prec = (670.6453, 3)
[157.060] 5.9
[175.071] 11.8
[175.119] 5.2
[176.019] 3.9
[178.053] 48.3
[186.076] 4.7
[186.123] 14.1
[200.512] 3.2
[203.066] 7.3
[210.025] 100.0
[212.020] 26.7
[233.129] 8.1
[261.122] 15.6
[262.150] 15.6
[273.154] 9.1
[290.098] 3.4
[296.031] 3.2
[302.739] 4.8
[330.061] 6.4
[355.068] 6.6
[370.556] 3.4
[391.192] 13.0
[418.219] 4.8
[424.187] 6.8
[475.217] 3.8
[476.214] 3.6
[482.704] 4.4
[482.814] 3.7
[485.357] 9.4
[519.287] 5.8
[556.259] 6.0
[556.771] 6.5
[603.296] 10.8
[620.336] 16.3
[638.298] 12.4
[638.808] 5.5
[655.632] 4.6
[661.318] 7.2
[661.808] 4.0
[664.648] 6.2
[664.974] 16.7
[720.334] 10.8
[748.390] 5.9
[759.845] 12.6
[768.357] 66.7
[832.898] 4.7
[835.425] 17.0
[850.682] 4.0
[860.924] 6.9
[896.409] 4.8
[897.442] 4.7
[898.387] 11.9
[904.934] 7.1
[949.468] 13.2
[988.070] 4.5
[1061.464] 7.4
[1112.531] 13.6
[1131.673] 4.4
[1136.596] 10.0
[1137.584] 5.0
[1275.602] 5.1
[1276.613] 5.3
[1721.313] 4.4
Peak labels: [(768.357, "y12++"), (835.425, "y7"), (664.974, "precursor-NH3+++"), (620.336, "y5"), (262.150, "y2"), (261.122, "PY internal"), (186.123, "GK internal"), (1112.531, "y9"), (949.468, "y8"), (391.192, "y3"), (759.845, "y12-NH3++"), (638.298, "y10++"), (898.387, "b8"), (175.071, "a2"), (273.154, "SGK internal"), (233.129, "PY-CO internal"), (1061.464, "b9"), (203.066, "b2"), (860.924, "y14++"), (424.187, "PYY internal"), (556.771, "y9++"), (664.648, "precursor-H2O+++"), (748.390, "y6"), (519.287, "y4"), (1276.613, "y10 13C"), (175.119, "y1"), (1275.602, "y10"), (418.219, "y7++"), (475.217, "b5"), (290.098, "b3")]
Sequence: SDSGKPYYYNSQTKESR
Confidence: 0.99
Alternative assignments: nothing close
Modifications: none
Molecular formula: C86H128N24O32
Matched intensity: 51%
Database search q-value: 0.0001
Observed mass: 2008.914 Da
Stretches of unproven order: S1-D2, G4-K5, P6-Y7

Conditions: Species in the dataset: Homo sapiens and Mus musculus. Proteins were subjected to digestion with trypsin. The mass spectrometer was Q Exactive.